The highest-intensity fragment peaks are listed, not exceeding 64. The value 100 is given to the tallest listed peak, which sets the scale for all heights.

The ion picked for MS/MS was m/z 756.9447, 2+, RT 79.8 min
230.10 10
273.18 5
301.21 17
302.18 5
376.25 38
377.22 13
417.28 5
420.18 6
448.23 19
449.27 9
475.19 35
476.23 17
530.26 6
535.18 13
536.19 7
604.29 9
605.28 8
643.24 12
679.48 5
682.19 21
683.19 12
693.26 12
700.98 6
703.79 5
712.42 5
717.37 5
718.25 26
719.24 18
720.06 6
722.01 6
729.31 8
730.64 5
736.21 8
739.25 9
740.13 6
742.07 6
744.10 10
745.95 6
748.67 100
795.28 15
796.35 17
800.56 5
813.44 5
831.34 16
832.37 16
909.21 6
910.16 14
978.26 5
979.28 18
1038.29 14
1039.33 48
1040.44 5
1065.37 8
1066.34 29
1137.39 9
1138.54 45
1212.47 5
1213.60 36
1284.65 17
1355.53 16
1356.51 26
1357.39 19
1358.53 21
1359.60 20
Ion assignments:
* 376.25 = y1
* 475.19 = y2
* 604.29 = y3
* 718.25 = y4
* 831.34 = y5
* 1065.37 = y7
* 1212.47 = y8
* 301.21 = b1
* 448.23 = b2
* 535.18 = b3
* 682.19 = b4
* 795.28 = b5
* 1038.29 = b7
* 1137.39 = b8
* 813.44 = y5-18
* 273.18 = a1
* 420.18 = a2
* 748.67 = precursor-17(2+)
* 377.22 = y1 isotope
* 683.19 = b4 isotope
Assignment: (+229.16)-AFSFLNEVK(+229.16)
How sure: 99%
Formula: C66[13C]8H115N13[15N]2O18; Monoisotopic mass: 1511.8754 Da; Intensity explained: 40%; From protein: Vesicle-associated membrane protein 7 (Vamp7, P70280); Location: 75-83; Protein's organism: Mus musculus; Measured neutral mass: 1511.875 Da; Order taken from the database: none

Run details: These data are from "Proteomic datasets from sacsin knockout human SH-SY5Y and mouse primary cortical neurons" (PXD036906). Species: Mus musculus. Protein digestion was performed with trypsin. Ions fragmented via CID. Low-resolution MS/MS; allow 0.5 m/z on fragment masses.